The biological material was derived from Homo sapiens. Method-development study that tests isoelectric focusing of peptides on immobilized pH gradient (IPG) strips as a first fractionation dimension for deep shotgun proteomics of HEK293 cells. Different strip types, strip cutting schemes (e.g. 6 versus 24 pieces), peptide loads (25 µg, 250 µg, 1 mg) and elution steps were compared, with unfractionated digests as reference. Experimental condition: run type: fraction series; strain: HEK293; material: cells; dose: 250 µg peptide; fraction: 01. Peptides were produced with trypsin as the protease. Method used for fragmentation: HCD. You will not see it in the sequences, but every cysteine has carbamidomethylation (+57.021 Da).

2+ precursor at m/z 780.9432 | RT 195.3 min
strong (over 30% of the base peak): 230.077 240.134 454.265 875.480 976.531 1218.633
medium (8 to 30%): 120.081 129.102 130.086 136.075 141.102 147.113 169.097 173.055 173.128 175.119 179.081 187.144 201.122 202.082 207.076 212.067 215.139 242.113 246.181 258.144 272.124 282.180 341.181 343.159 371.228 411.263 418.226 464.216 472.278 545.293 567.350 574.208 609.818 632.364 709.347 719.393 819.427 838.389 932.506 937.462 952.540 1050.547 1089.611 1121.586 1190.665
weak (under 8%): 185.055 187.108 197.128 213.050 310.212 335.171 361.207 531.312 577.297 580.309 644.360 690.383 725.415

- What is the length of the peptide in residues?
  It contains 15 residues.

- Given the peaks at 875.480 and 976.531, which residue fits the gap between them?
  The spacing of 101.051 matches threonine (T), whose residue mass is 101.048.

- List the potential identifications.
  (+43.01)-TILTLTGVSTLGDVK (confident)

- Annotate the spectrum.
  b2-18: 240.134
b4-18: 454.265
y10: 976.531
y9: 875.480
b2: 258.144
b3: 371.228
y7: 719.393
y12: 1190.665
y1: 147.113
b5-18: 567.350
b4: 472.278
y11: 1089.611
y1-18: 129.102
y2: 246.181
y6: 632.364
y4: 418.226
int(GDV): 272.124
y1-17: 130.086
y3: 361.207
b7-18: 725.415
y5: 531.312

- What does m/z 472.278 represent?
  The peak at m/z 472.278 is assigned to b4, which represents the first 4 residues (TILT), charge 1+.

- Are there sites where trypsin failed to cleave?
  The peptide contains none.

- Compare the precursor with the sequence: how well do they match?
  -3.3 ppm, based on a calculated m/z of 780.9458.